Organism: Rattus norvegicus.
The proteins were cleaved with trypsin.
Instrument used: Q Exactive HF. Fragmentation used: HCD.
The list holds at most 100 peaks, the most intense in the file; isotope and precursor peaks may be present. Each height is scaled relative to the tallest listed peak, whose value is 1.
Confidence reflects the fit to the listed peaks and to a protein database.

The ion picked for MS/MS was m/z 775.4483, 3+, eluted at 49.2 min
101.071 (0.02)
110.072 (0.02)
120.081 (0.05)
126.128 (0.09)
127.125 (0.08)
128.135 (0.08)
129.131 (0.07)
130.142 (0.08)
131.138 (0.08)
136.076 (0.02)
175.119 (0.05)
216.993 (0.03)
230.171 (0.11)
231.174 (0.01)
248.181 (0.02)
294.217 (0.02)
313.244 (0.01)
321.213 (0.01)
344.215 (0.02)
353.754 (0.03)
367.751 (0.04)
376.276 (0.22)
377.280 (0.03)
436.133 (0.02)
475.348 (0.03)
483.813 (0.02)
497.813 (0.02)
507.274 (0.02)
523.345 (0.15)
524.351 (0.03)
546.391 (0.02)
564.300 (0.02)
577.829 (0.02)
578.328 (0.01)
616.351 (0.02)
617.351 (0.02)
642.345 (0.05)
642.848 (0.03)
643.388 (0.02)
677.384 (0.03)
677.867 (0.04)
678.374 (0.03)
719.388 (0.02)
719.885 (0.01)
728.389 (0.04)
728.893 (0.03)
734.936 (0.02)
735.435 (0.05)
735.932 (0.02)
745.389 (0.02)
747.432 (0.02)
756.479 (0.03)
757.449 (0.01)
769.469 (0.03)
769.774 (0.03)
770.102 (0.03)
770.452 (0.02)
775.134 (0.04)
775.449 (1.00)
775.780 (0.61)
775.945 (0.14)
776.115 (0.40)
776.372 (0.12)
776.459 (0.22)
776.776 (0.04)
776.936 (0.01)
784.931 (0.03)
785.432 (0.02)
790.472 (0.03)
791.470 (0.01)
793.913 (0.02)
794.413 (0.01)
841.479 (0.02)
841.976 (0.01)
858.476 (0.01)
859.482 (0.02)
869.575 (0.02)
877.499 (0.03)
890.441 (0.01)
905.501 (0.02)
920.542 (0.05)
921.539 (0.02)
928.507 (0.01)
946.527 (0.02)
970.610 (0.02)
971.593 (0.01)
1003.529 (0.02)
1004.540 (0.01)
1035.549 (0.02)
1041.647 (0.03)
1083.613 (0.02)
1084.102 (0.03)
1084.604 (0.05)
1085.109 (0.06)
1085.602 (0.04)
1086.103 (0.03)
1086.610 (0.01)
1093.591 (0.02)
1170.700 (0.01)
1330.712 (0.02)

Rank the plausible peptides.
(tmt)-K(tmt)FPYC(cam)EATLLQQLVR (99%)

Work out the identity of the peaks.
y1 at 175.119 | y5 at 643.388 | y6 at 756.479 | y8 at 970.610 | y9 at 1041.647 | y10 at 1170.700 | y11 at 1330.712 | b1^2 at 294.217 | b2^2 at 367.751 | b4^2 at 497.813 | b5^2 at 577.829 | b6^2 at 642.345 | b7^2 at 677.867 | b8^2 at 728.389 | b9^2 at 784.931 | b10^2 at 841.479 | b11^2 at 905.501 | b8-H2O^2 at 719.388 | p-NH3^3 at 769.774 | p^3 at 775.449 | immonium Q at 101.071 | immonium F at 120.081 | immonium Y at 136.076 | tag ion at 230.171 | reporter at 126.128 | reporter at 127.125 | reporter at 128.135 | reporter at 129.131 | reporter at 130.142 | reporter at 131.138 | tag ion+i at 231.174 | b5^2+i at 578.328 | b6^2+i at 642.848 | b7^2+i at 678.374 | b8-H2O^2+i at 719.885 | b8^2+i at 728.893 | p-NH3^3+i at 770.102 | p^3+i at 775.780 | p^3+2i at 776.115 | b9^2+i at 785.432 | b10^2+i at 841.976

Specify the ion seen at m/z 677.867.
The signal at m/z 677.867 is annotated b7^2: the first 7 residues (KFPYCEA), charge 2+.